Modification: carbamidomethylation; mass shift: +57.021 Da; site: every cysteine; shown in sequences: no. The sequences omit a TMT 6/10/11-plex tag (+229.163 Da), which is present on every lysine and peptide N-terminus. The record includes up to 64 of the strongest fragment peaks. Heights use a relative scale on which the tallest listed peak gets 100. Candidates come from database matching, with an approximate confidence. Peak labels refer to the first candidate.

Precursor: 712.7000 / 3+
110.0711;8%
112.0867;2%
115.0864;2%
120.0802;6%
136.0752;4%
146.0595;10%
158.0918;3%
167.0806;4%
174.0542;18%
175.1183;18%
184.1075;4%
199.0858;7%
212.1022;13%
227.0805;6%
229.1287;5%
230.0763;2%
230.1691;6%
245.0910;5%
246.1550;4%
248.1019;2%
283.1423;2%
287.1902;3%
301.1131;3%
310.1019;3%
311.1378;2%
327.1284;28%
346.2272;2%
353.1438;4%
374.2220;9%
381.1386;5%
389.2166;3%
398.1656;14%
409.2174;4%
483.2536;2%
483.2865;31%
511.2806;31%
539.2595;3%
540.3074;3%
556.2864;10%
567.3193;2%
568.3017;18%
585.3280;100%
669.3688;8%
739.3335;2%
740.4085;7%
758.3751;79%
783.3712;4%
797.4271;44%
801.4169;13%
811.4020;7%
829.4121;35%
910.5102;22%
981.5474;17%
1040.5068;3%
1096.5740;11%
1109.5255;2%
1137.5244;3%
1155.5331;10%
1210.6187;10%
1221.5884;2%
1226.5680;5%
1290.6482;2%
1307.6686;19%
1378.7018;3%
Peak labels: 175.1183 [y(1) +R], 246.1550 [y(2) +A], 409.2174 [y(3) +Y], 556.2864 [y(4) +F], 669.3688 [y(5) +I], 740.4085 [y(6) +A], 797.4271 [y(7) +G], 910.5102 [y(8) +L], 981.5474 [y(9) +A], 1096.5740 [y(10) +D], 1210.6187 [y(11) +N], 1307.6686 [y(12) +P], 1378.7018 [y(13) +A], 287.1902 [b(1) +G], 374.2220 [b(2) +S], 511.2806 [b(3) +H], 568.3017 [b(4) +G], 758.3751 [b(5) +W[Trp->Kynurenin]], 829.4121 [b(6) +A], 1040.5068 [b(8) +PN], 1155.5331 [b(9) +D], 1226.5680 [b(10) +A], 158.0918 [y(1)-17], 229.1287 [y(2)-17], 539.2595 [y(4)-17], 1290.6482 [y(12)-17], 811.4020 [b(6)-18], 1137.5244 [b(9)-18], 346.2272 [a(2)], 483.2865 [a(3)], 540.3074 [a(4)], 801.4169 [a(6)], 184.1075 [PN-28 internal], 212.1022 [PN internal], 230.0763 [ND internal], 248.1019 [GW[Trp->Kynurenin] internal], 283.1423 [FY-28 internal], 301.1131 [NDA internal], 311.1378 [FY internal], 327.1284 [PND internal], 389.2166 [GAIF internal], 398.1656 [APND internal], 110.0711 [imm H], 112.0867 [imm R-17], 120.0802 [imm F], 136.0752 [imm Y], 230.1691 [intact tag]
Peptide: GSHGW[Trp->Kynurenin]APNDALGAIFYAR
Confidence: 90%
Other candidates: none found
Modifications: oxidation to kynurenine on W5
Monoisotopic mass: 2135.0751 Da
Error: +1.4 ppm
Share of listed intensity explained: 75%
Bonds covered: 17 of 17
Protein match: Uncharacterized protein (NEMVEDRAFT_v1g106609, A7S6K7)
Position in protein: 336-353
Taxon: Nematostella vectensis
Order taken from the database: none

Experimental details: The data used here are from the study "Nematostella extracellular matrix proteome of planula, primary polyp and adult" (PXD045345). The biological source of the sample is Nematostella vectensis. Protease: trypsin. The spectra were recorded on Q Exactive.